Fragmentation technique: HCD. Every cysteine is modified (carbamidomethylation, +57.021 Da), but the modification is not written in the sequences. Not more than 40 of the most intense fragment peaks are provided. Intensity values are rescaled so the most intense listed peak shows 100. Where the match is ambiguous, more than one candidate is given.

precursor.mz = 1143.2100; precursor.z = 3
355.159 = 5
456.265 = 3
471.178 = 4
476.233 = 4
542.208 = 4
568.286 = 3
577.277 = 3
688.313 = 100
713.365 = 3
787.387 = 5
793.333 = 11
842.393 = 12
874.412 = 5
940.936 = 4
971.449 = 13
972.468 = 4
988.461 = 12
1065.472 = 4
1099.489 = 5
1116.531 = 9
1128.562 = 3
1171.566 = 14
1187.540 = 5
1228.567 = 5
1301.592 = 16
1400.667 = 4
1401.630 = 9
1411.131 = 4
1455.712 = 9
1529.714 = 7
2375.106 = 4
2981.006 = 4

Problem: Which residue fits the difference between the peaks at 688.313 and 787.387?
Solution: The residue mass of valine (V) is 99.068, which matches the gap of 99.074.

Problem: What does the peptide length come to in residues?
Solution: Residues: 30.

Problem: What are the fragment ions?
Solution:
456.27: b3+
476.23: y4+
542.21: internal PDEEA
577.28: b9-H2O++
688.31: y6+
713.37: b5+
787.39: y7+
874.41: y8+
971.45: b7+
988.46: y9+
1099.49: y10-NH3+
1171.57: b9+
1187.54: y11+
1301.59: y12+
1400.67: y13+
1455.71: b12+
1529.71: y14+

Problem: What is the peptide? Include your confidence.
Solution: [Carbamyl]-RQKQEEESLGQVTDQVEVNAQNSVPDEEAK
Confidence: confident, 98%

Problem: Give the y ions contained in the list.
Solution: y4, y6, y7, y8, y9, y11, y12, y13 and y14.

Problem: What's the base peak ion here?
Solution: The ion observed at m/z 688.313 is y6+. It represents the last 6 residues (PDEEAK), charge 1+.

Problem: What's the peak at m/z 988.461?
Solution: The peak at m/z 988.461 belongs to y9+, i.e. the last 9 residues (NSVPDEEAK), charge 1+.

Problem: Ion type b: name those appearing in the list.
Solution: b3, b5, b7, b9 and b12.